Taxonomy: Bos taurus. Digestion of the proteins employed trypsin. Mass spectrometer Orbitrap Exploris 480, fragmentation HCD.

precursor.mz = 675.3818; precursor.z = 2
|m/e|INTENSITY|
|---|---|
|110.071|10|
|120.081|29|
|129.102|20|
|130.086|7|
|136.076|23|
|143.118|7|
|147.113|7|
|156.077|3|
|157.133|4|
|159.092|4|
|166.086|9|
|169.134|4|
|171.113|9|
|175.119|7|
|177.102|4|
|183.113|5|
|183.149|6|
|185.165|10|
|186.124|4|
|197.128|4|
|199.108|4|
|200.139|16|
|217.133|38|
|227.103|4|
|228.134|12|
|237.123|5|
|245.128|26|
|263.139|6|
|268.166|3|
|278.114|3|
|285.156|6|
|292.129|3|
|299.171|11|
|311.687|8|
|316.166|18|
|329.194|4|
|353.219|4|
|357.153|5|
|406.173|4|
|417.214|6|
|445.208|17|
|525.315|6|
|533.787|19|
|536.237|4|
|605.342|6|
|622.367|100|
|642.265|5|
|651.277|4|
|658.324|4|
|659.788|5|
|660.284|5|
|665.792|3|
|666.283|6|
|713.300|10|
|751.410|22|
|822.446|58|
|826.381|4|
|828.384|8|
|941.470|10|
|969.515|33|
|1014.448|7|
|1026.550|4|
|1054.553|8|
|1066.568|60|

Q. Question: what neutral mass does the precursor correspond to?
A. Multiplying (m/z − 1.00728) by 2 gives a neutral mass of 1348.749 Da.

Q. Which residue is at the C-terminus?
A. Arginine, symbol R.

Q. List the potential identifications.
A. LGIPFAEPPVGPR 99%

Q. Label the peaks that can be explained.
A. 120.08 = immonium F; 143.12 = a2; 169.13 = int PV-CO; 171.11 = b2; 175.12 = y1; 197.13 = int PV; 199.11 = int EP-CO; 217.13 = int PF-CO; 227.10 = int EP; 245.13 = int PF; 268.17 = int GIP; 311.69 = y6^2; 316.17 = int PFA; 329.19 = y3; 445.21 = int PFAE; 525.32 = y5; 533.79 = y10^2; 605.34 = y6-NH3; 622.37 = y6; 751.41 = y7; 822.45 = y8; 969.52 = y9; 1066.57 = y10

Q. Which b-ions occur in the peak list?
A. b2.